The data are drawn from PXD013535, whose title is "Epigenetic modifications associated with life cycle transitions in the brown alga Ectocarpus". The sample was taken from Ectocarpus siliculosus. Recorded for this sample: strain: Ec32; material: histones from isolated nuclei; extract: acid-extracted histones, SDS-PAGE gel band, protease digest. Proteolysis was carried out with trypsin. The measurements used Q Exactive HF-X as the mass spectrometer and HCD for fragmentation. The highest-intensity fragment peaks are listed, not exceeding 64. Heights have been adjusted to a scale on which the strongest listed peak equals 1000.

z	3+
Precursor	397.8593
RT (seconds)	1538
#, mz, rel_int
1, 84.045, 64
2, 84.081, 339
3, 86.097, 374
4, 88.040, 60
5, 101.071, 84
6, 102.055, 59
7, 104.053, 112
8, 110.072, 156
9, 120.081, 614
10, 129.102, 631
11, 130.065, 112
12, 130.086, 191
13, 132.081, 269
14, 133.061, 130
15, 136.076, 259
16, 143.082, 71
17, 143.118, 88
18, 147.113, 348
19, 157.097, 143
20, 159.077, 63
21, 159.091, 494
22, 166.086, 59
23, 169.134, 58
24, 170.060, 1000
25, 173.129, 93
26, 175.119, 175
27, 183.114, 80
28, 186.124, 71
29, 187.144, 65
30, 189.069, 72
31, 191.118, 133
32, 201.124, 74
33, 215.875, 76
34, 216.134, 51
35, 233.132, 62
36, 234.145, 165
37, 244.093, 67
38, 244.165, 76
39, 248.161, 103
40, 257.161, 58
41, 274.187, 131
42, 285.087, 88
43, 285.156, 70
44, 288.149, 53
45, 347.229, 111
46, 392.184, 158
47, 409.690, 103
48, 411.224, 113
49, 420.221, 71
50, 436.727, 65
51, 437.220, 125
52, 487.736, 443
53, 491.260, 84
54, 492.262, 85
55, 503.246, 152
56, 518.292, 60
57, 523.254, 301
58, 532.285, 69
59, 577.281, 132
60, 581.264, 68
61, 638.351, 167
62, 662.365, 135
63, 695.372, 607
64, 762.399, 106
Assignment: WDQGKDDLSK, probability 99%
Intensity explained: 34% | Backbone bonds with an ion: 6 of 9 | Protein: ATP synthase subunit b, chloroplastic (atpF, D1J795) | Position in protein: 102-111
Explained peaks: 147.113 [y(1)+] | 234.145 [y(2)+] | 347.229 [y(3)+] | 577.281 [y(5)+] | 762.399 [y(7)+] | 503.246 [y(9)++] | 129.102 [y(1)-H2O+] | 130.086 [y(1)-NH3+] | 216.134 [y(2)-H2O+] | 436.727 [y(8)-H2O++] | 437.220 [y(8)-NH3++] | 392.184 [parent-NH3+++] | 84.045 [immonium Q-NH3] | 84.081 [immonium K-NH3] | 86.097 [immonium L/I] | 88.040 [immonium D] | 101.071 [immonium Q] | 159.091 [immonium W]